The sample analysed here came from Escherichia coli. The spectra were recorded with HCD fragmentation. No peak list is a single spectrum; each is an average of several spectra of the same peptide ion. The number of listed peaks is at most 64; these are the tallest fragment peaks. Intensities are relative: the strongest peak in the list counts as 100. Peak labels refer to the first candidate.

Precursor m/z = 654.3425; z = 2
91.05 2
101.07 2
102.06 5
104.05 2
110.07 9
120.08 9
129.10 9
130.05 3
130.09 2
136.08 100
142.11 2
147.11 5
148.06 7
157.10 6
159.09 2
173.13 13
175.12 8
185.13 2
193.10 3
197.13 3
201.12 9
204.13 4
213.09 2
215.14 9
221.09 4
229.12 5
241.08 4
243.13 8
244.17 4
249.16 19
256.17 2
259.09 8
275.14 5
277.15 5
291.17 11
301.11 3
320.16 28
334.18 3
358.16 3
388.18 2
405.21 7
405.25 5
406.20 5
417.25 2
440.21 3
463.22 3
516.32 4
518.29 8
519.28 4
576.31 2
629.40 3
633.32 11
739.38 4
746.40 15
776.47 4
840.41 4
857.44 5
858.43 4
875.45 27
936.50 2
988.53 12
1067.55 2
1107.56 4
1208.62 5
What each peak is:
m/z 102.06: E immonium
m/z 120.08: F immonium
m/z 173.13: a2
m/z 175.12: y1
m/z 201.12: b2
m/z 417.25: y3
m/z 516.32: y4
m/z 629.40: y5
m/z 776.47: y6
m/z 936.50: y7
m/z 1107.56: y9
Peptide call: SLGNC[+57.0215]FIVLER 0.90
Mods: carbamidomethylation on C5
Formula: C57H94N16O17S
Cleavages seen: 7 of 10
Protein's organism: Escherichia coli
Stretches of unproven order: S1-L2, G3-N4, L9-E10